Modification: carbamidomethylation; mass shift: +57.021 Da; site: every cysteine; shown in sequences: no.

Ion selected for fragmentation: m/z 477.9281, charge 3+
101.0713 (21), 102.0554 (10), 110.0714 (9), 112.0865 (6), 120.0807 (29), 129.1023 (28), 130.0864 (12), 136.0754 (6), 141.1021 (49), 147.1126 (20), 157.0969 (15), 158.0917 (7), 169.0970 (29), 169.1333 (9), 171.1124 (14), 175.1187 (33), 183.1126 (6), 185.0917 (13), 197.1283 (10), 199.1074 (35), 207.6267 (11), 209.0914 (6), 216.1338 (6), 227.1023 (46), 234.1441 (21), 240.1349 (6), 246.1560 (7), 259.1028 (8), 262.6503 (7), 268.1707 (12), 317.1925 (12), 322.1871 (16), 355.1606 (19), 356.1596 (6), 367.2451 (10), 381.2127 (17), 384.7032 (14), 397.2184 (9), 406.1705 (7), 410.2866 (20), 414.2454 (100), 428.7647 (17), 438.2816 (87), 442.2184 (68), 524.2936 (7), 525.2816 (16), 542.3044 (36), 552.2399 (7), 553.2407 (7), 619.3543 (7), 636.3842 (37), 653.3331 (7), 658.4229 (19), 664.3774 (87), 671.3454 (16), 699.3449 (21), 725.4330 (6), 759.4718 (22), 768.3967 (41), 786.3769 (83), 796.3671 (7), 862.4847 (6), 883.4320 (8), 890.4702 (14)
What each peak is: 101.0713 [imm(Q)], 102.0554 [imm(E)], 112.0865 [imm(R-NH3)], 158.0917 [y1-NH3], 175.1187 [y1], 207.6267 [y4++], 240.1349 [internal-PAA], 246.1560 [y2], 268.1707 [b5++], 317.1925 [y3], 355.1606 [internal-PEQ], 367.2451 [b3], 384.7032 [y7++], 397.2184 [y4-NH3], 410.2866 [a4], 414.2454 [y4], 438.2816 [b4], 525.2816 [y5-NH3], 542.3044 [y5], 636.3842 [a6], 653.3331 [y6-H2O], 664.3774 [b6], 671.3454 [y6], 768.3967 [y7], 890.4702 [b8]
Candidate sequences:
- RPLAPEPEQPAAR (99%)
Modifications: none
Molecular formula: C62H102N20O19
Monoisotopic mass: 1430.7630 Da
Error: -0.4 ppm
Bonds covered: 10 of 12
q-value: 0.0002
Protein match: NAD(P)-binding domain-containing protein (D9Q98_000565, A0A9D4TYC5)
Position in protein: 507-519
Taxon: Chlorella vulgaris
Measured neutral mass: 1430.762 Da
Likely also present: APSGNFFSK/2 at m/z 477.74, with 147.1126 [y1], 169.0970 [b2], 234.1441 [y2], 381.2127 [y3], 699.3449 [y6], 786.3769 [y7], 883.4320 [y8]

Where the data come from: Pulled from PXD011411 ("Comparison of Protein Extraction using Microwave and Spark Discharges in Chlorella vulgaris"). Material from Chlorella vulgaris was analysed. Experimental condition: material: whole cells; treatment: spark discharge; extract: pellet; time: directly processed. Proteolysis was carried out with trypsin. Measured on Q Exactive (HCD).